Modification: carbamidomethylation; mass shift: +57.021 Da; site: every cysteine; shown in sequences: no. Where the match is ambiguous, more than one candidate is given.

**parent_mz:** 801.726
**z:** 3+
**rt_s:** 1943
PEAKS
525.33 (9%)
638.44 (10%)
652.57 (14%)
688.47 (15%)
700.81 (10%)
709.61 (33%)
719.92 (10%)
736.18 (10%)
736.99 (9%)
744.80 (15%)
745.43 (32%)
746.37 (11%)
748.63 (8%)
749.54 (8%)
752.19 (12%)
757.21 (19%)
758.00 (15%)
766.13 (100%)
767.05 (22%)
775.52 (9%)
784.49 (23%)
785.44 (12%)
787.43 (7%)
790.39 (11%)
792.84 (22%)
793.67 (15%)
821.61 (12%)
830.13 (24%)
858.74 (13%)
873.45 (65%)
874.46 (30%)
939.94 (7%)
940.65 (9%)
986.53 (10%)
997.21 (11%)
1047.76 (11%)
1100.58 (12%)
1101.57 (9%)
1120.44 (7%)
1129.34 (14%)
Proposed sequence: ILEDHGFTNLYNLAGGYNTYK (strong, 90%)
Modifications: none; Chemical formula: C110H159N27O34; Cleavages seen: 9 of 20; Neutral mass: 2402.156 Da; Stretches of unproven order: I1-Y11, A14-G15
Annotation:
525.33 → y4
688.47 → y5
745.43 → y6
873.45 → y8
986.53 → y9
1100.58 → y10
652.57 → b11++
709.61 → b12++
766.13 → b13++
830.13 → b15++
858.74 → b16++
939.94 → b17++
997.21 → b18++
1047.76 → b19++
1129.34 → b20++
787.43 → y14-H2O++
784.49 → y7-H2O or a7
746.37 → y6 isotope
874.46 → y8 isotope
1101.57 → y10 isotope

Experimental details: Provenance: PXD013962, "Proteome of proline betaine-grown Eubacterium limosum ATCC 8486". Taxonomy: Eubacterium limosum. Sample conditions: strain: ATCC 8486; material: cells; medium: defined medium with 50 mM proline betaine; treatment: growth substrate proline betaine. Proteolytic enzyme: trypsin. The instrument was Orbitrap Fusion. Fragment m/z values are accurate only to about 0.5.